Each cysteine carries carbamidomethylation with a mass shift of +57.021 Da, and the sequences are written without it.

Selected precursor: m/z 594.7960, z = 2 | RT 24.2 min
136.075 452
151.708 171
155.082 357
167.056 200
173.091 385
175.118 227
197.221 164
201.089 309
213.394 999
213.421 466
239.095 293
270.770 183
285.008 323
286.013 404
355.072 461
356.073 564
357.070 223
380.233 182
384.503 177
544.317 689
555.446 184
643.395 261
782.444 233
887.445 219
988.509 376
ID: EATDEVGQALR
ID confidence: 99%
Other candidates: none in contention
Mods: none | Elemental formula: C48H81N15O20 | Monoisotopic mass: 1187.5782 Da | Precursor error: -0.7 ppm | Share of listed intensity explained: 29% | Backbone bonds with an ion: 5 of 10 | Protein: DNA-directed RNA polymerase subunit beta' (rpoC, P9WGY7) | Measured neutral mass: 1187.577 Da | Stretches of unproven order: E1-A2, D4-E5, G7-L10
Ion assignments:
173.091  a2
175.118  y1
201.089  b2
544.317  y5
643.395  y6
887.445  y8
988.509  y9

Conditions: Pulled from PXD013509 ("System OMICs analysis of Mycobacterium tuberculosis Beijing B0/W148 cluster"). The sample is from Mycobacterium tuberculosis. Recorded for this sample: material: cells; medium: Middlebrook 7H9 with OADC; extract: whole-cell lysate, in-gel trypsin digest. Protease for the digest: trypsin. The mass spectrometer used for acquisition was Q Exactive.